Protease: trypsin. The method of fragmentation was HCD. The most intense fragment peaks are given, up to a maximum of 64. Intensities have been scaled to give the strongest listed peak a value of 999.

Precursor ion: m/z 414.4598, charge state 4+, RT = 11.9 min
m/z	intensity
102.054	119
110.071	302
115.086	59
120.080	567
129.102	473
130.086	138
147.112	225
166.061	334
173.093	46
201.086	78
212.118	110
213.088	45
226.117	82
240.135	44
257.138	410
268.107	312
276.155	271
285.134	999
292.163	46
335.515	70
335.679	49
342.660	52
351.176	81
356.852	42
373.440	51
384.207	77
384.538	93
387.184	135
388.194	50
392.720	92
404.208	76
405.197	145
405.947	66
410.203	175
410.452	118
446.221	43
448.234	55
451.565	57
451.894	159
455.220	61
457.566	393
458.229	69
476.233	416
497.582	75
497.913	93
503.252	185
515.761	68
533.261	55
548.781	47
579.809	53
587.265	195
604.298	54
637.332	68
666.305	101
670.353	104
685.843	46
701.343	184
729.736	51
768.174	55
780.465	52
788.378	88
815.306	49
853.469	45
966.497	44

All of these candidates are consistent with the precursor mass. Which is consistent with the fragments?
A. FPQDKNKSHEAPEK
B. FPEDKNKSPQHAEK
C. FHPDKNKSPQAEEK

C, peptide FHPDKNKSPQAEEK.

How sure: 99%
Peak assignments:
147.112 → y1
276.155 → y2
405.197 → y3
476.233 → y4
604.298 → y5
701.343 → y6
351.176 → y6^2+
788.378 → y7
515.761 → y9^2+
579.809 → y10^2+
685.843 → y12^2+
457.566 → y12^3+
503.252 → y13^3+
285.134 → b2
129.102 → y1-H2O
130.086 → y1-NH3
387.184 → y3-H2O
458.229 → y4-H2O
587.265 → y5-NH3
342.660 → y6-NH3^2+
257.138 → a2
410.203 → parent-NH3^4+
173.093 → internal AE-CO
201.086 → internal AE
213.088 → internal PD
226.117 → internal PQ
455.220 → internal PDKN
670.353 → internal PDKNKS
102.054 → imm(E)
110.071 → imm(H)
120.080 → imm(F)
410.452 → parent-NH3^4+ M+1